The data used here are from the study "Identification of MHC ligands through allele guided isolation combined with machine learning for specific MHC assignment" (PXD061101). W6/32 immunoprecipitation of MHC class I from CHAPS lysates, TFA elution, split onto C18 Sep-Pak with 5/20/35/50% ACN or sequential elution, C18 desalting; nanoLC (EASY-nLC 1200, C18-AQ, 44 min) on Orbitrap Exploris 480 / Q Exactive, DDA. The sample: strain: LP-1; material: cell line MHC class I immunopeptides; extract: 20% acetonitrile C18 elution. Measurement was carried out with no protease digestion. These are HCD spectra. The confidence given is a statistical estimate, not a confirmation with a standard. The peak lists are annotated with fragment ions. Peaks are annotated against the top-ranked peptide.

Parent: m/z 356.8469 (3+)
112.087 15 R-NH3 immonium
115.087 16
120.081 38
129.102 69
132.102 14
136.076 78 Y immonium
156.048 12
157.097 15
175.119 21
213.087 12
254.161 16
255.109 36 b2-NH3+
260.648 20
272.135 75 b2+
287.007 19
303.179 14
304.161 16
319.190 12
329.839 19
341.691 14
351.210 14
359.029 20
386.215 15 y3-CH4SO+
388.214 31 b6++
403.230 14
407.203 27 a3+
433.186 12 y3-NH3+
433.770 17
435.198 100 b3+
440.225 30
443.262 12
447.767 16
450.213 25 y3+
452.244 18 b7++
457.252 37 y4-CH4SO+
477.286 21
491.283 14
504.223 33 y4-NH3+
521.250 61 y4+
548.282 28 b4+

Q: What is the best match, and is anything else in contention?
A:
  DRYLARQM[Oxidation] (confident)

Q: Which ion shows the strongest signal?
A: The identity of the m/z 435.198 peak is b3+: the first 3 residues (DRY), charge 1+.